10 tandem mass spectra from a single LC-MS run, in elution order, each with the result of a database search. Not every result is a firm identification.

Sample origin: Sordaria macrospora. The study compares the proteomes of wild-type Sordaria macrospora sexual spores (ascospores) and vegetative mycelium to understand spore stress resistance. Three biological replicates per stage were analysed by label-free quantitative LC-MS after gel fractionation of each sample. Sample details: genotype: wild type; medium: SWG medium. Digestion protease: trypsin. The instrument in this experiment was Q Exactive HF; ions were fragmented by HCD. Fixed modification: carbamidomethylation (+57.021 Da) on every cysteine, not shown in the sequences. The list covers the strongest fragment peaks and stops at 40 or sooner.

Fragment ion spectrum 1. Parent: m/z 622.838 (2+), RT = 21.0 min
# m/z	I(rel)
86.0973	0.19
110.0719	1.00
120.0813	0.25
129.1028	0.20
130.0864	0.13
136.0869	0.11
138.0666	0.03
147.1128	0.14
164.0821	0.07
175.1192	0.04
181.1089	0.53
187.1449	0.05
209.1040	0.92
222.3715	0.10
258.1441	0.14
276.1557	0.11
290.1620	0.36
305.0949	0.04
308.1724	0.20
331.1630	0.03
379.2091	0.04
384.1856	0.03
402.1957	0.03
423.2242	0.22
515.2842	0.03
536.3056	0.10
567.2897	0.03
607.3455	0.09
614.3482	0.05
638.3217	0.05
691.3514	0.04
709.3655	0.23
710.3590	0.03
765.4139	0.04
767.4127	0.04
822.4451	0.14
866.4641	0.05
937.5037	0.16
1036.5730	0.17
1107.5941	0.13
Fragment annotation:
ion	m/z
Imm-L/I	86.0973
Imm-H	110.0719
Imm-F	120.0813
y1-H2O+	129.1028
y1-NH3+	130.0864
y1+	147.1128
a2+	181.1089
b2+	209.1040
y2-H2O+	258.1441
y2+	276.1557
b3-H2O+	290.1620
b3+	308.1724
int ATSA	331.1630
b4+	379.2091
y3+	423.2242
y4+	536.3056
b6+	567.2897
y5+	607.3455
b7+	638.3217
b8-H2O+	691.3514
b8+	709.3655
y7+	765.4139
b9+	822.4451
y8+	866.4641
y9+	937.5037
y10+	1036.5730
y11+	1107.5941
Rank 1: HAVATSAALFEK [very strong, 99%]
Modifications: none
Termini: one end was not made by the enzyme

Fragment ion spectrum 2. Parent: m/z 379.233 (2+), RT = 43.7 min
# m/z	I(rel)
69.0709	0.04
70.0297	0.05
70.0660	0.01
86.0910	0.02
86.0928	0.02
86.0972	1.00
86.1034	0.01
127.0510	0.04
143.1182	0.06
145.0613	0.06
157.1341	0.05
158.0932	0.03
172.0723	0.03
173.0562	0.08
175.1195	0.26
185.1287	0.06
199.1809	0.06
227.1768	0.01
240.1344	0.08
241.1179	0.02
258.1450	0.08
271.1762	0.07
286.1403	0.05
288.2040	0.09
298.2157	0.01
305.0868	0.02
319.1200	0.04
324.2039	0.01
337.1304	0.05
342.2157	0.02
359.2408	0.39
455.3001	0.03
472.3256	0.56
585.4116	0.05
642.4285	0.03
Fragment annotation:
ion	m/z
Imm-L/I	86.0972
a2+	145.0613
int IA-CO	157.1341
y1-NH3+	158.0932
b2+	173.0562
y1+	175.1195
int IA	185.1287
int II-CO	199.1809
int II	227.1768
a3+	258.1450
y2-NH3+	271.1762
b3+	286.1403
y2+	288.2040
int IIA	298.2157
y3-NH3+	342.2157
y3+	359.2408
y4-NH3+	455.3001
y4+	472.3256
y5+	585.4116
Rank 1: GDIIAIR [very strong, 98%]
Modifications: none
Termini: one end was not made by the enzyme

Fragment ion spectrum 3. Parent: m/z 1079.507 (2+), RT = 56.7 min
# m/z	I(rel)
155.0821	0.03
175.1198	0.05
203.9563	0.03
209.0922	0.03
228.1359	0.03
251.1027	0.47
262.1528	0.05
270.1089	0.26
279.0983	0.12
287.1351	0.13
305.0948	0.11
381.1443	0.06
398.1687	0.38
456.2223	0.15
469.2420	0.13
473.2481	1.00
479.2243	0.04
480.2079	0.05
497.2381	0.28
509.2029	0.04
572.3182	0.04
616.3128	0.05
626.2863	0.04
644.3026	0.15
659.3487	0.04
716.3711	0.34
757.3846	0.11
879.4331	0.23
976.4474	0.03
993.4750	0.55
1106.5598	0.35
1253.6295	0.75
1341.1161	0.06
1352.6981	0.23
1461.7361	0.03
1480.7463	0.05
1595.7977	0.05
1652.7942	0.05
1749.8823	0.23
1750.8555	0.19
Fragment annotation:
ion	m/z
int PG	155.0821
y1+	175.1198
int QV	228.1359
a2+	251.1027
y2+	262.1528
int PGD	270.1089
b2+	279.0983
int PGDQ	398.1687
y4-NH3+	456.2223
y4+	473.2481
y9++	497.2381
y5+	572.3182
int PGDQVF	644.3026
y6+	659.3487
y7+	716.3711
y8+	879.4331
y9-NH3+	976.4474
y9+	993.4750
y10+	1106.5598
y11+	1253.6295
y12+	1352.6981
y13+	1480.7463
y14+	1595.7977
y15+	1652.7942
y16+	1749.8823
Rank 1: DYEPGDQVFINYGSVPNSR picked at isotope +1 [very strong, 99%]
Modifications: none

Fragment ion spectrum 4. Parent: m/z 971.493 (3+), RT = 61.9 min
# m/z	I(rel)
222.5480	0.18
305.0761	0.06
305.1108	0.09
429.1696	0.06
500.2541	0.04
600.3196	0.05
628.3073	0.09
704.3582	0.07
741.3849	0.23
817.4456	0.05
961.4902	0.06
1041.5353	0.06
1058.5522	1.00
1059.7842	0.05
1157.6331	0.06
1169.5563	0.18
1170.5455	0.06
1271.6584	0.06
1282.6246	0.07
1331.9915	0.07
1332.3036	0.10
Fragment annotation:
ion	m/z
b4+	500.2541
b5+	628.3073
y6+	704.3582
b6+	741.3849
y7+	817.4456
y9+	961.4902
y10-NH3+	1041.5353
y10+	1058.5522
y11+	1157.6331
b10+	1169.5563
y12+	1271.6584
b11+	1282.6246
Rank 1: REDVQIGQQDLLNMNVPGSITEEGIR picked at isotope +1 [moderate, 75%]; else REDVQIGQQDLLN(+0.98)MNVPGSITEEGIR [very weak, 10%]; else something unlisted [very weak, 15%]

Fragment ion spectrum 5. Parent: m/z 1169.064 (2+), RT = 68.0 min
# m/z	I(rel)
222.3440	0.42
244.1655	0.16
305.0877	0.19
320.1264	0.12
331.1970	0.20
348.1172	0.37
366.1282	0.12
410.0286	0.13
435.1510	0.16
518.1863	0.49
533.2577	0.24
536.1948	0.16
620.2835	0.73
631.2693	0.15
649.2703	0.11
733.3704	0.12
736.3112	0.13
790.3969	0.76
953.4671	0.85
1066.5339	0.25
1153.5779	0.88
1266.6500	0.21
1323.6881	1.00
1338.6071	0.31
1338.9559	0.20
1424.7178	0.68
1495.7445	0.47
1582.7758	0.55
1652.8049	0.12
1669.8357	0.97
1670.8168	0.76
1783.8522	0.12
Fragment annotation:
ion	m/z
y2+	244.1655
y3+	331.1970
b3-H2O+	348.1172
b3+	366.1282
b4-H2O+	435.1510
y5+	533.2577
b5-H2O+	536.1948
y6+	620.2835
b6-H2O+	649.2703
y7+	733.3704
b7-H2O+	736.3112
y8+	790.3969
y9+	953.4671
y10+	1066.5339
y11+	1153.5779
y12+	1266.6500
y13+	1323.6881
y14+	1424.7178
y15+	1495.7445
y16+	1582.7758
y17-NH3+	1652.8049
y17+	1669.8357
Rank 1: DSYSTLSSATGLSIYGLSSDSPK picked at isotope +1 [very strong, 99%]
Modifications: none

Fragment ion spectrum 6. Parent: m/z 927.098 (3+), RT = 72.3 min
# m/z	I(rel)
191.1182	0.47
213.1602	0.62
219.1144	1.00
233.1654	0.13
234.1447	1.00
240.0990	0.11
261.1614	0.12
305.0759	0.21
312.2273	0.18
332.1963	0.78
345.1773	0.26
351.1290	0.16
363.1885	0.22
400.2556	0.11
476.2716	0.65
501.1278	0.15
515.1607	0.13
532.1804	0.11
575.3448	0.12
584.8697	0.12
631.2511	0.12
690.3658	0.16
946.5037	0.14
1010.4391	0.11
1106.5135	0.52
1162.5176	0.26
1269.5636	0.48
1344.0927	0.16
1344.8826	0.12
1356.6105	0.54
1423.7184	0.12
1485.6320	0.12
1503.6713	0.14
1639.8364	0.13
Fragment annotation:
ion	m/z
a2+	191.1182
int VI	213.1602
b2+	219.1144
int FL-CO	233.1654
y2+	234.1447
int FL	261.1614
b3+	332.1963
y3-H2O+	345.1773
y3+	363.1885
y4+	476.2716
int CQQD	532.1804
y5+	575.3448
y6+	690.3658
y9+	1106.5135
b11+	1162.5176
y11+	1356.6105
y12+	1503.6713
Rank 1: AFLLQGGDCAELFSYCQQDVIESK picked at isotope +1 [very strong, 99%]
Modifications: only the fixed ones

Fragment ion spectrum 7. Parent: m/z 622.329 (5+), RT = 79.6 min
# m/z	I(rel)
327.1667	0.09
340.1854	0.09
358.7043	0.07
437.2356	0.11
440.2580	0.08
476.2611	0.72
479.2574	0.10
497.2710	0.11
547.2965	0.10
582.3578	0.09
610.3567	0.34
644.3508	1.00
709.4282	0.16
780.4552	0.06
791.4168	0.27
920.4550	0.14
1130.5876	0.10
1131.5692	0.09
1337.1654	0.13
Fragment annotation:
ion	m/z
b4+	327.1667
int PIE	340.1854
int PPIE	437.2356
b5+	440.2580
y4+	476.2611
b6-H2O+	479.2574
b6+	497.2710
y5+	547.2965
a7+	582.3578
b7+	610.3567
y6+	644.3508
b8+	709.4282
b9+	780.4552
y7+	791.4168
y8+	920.4550
y10+	1130.5876
Rank 1: SPAALGIVAQSSNGGVNIDAGPPIEFPAPFGR picked at isotope +1 [moderate, 70%]; else SPAALGIVAQSSN(+0.98)GGVNIDAGPPIEFPAPFGR [very weak, 15%]; else something unlisted [very weak, 15%]

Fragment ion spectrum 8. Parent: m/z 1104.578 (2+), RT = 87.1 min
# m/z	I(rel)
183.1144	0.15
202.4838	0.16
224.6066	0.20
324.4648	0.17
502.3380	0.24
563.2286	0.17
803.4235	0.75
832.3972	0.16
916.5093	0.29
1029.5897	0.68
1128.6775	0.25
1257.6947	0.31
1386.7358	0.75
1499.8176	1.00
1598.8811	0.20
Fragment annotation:
ion	m/z
y4+	502.3380
y7+	803.4235
y8+	916.5093
y9+	1029.5897
y10+	1128.6775
y11+	1257.6947
y12+	1386.7358
y13+	1499.8176
y14+	1598.8811
Rank 1: LGYCDVIEEVIIGEDTLIR picked at isotope +1 [very strong, 99%]
Modifications: only the fixed ones

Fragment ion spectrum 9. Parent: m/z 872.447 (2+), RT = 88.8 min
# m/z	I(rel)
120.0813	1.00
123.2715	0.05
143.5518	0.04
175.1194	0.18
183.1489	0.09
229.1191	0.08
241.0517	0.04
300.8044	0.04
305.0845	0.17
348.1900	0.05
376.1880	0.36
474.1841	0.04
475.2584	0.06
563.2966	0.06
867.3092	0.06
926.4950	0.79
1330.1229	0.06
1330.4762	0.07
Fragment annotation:
ion	m/z
Imm-F	120.0813
y1+	175.1194
b2+	229.1191
a3+	348.1900
b3+	376.1880
b4+	475.2584
y8+	926.4950
Rank 1: (+27.99)-SLFVDLDPSPIDEIR [very weak, 35%]; else something unlisted [moderate, 65%]

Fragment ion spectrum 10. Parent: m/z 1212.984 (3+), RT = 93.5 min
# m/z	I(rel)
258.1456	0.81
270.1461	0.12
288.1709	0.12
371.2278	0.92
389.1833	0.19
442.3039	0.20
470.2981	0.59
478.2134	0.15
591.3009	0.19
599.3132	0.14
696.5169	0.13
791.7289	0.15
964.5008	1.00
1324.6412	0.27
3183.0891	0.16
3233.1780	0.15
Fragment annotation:
ion	m/z
b3+	258.1456
b4+	371.2278
int PQY	389.1833
a5+	442.3039
b5+	470.2981
y4+	478.2134
y5+	591.3009
y8+	964.5008
y11+	1324.6412
Rank 1: SGILVPIPQYPLYTASLSILNATCVPYLLDESK picked at isotope +1 [weak, 45%]; else SGILVPIPQYPLYTASLSILN(+0.98)ATCVPYLLDESK [very weak, 10%]; else something unlisted [weak, 45%]